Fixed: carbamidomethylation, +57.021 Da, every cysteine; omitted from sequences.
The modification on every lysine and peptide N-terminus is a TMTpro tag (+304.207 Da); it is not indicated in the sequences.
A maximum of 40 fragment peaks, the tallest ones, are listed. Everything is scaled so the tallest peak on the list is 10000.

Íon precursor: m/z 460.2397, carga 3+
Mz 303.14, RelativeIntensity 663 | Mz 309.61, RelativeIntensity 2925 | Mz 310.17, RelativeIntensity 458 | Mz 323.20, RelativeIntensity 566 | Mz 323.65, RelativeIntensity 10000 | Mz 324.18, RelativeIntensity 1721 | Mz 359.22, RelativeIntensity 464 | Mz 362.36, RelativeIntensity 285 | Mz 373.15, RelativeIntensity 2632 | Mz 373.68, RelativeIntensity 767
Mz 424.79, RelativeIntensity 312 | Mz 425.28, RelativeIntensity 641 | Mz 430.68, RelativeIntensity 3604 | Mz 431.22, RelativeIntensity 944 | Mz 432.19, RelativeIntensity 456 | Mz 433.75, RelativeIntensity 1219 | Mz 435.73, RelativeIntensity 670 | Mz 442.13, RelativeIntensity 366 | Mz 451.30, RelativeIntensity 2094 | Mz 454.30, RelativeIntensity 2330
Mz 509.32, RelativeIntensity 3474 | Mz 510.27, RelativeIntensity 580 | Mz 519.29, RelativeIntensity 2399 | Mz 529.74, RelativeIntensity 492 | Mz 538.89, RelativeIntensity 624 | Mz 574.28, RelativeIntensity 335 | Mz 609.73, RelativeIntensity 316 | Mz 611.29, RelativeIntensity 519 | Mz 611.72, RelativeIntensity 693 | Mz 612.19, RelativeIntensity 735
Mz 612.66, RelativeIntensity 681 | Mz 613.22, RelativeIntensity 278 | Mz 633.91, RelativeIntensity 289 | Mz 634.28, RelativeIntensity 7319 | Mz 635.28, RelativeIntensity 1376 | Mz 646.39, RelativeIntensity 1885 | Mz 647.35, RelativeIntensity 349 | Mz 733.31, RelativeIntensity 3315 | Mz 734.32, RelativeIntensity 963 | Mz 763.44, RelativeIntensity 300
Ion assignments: 303.14 y3 | 323.65 b3 2+ | 362.36 b1 | 373.15 b4 2+ | 430.68 b5 2+ | 435.73 y8 2+ | 454.30 parent-H2O 3+ | 509.32 b2 or y9 2+ | 519.29 y5 | 538.89 b7 2+ | 574.28 b8 2+ | 634.28 y6 | 635.28 y6 13C | 646.39 b3 | 647.35 b3 13C | 733.31 y7 | 734.32 y7 13C
Possible identities:
* GFHVDSEAGR (secure, 99%)
Mods: only the fixed ones; Elemental formula: C53[13C]7H92N16[15N]2O19; Error: +0.8 ppm; Source protein: Arginine deiminase (arcA, A0A291QI64); Location: 2-11; Observed mass: 1377.697 Da

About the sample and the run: The sample was sourced from Streptomyces formicae. Sample conditions: material: whole-cell biomass; medium: SFM agar; time: 5 days growth. Peptides were produced with trypsin as the protease. The fragmentation method was CID, and the measurements were made on Orbitrap Eclipse. Low-resolution MS/MS; allow 0.5 m/z on fragment masses.